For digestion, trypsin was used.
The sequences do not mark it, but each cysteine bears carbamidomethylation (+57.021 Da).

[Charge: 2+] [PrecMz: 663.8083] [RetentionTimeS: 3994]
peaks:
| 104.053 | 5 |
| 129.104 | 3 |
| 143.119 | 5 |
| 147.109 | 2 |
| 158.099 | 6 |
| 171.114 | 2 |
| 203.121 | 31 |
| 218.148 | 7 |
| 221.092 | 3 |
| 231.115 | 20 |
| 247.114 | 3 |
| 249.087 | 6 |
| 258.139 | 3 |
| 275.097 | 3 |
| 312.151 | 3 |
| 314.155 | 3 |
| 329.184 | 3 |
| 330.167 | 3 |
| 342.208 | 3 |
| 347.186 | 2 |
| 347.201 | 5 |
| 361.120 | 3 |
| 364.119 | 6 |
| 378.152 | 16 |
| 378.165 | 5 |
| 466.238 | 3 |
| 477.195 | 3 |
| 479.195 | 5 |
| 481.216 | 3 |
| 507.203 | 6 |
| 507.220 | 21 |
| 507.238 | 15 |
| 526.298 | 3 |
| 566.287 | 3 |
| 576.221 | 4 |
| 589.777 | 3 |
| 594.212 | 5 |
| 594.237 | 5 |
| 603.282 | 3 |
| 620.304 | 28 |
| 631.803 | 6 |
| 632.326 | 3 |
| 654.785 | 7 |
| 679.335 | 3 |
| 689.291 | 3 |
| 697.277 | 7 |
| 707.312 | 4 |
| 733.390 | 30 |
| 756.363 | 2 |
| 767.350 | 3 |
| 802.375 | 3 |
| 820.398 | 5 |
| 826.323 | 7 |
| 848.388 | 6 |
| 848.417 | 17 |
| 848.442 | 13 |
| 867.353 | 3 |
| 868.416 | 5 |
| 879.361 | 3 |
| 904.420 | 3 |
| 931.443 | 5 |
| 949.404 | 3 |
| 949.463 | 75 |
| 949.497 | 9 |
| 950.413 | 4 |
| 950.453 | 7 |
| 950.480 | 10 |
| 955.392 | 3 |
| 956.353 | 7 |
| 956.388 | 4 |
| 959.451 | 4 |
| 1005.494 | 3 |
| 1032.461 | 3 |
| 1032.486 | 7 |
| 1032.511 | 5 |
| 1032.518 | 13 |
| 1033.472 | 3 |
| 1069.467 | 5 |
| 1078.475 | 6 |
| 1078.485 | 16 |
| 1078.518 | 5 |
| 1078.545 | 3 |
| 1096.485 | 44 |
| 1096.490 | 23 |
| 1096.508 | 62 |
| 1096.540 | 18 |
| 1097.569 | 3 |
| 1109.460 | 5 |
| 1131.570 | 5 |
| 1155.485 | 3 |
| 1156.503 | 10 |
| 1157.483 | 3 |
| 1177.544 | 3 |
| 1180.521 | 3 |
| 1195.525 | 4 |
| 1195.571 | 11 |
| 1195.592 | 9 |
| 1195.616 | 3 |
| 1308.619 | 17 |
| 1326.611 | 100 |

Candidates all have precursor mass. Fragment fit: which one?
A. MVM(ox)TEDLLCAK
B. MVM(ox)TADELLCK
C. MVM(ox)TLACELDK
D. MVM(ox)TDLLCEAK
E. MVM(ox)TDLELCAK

Option D.

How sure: 99%
Peak annotations: y2 218.15 | y3 347.19 | y4 507.22 | y5 620.30 | y6 733.39 | y7 848.42 | y8 949.46 | y9 1096.51 | y10 1195.57 | b2 231.12 | b3 378.15 | b4 479.20 | b5 594.24 | b6 707.31 | b7 820.40 | b9 1109.46 | b10 1180.52 | y3-H2O 329.18 | y3-NH3 330.17 | y5-NH3 603.28 | y8-H2O 931.44 | y8-H2O 2+ 466.24 | y9-H2O 1078.49 | y10-CH4SO 1131.57 | y10-H2O 1177.54 | y10-NH3 2+ 589.78 | b3-CH4SO 314.16 | b5-H2O 576.22 | b6-H2O 689.29 | b7-H2O 802.38 | a2 203.12 | precursor 1326.61 | int. M(ox)TD 364.12 | imm. M 104.05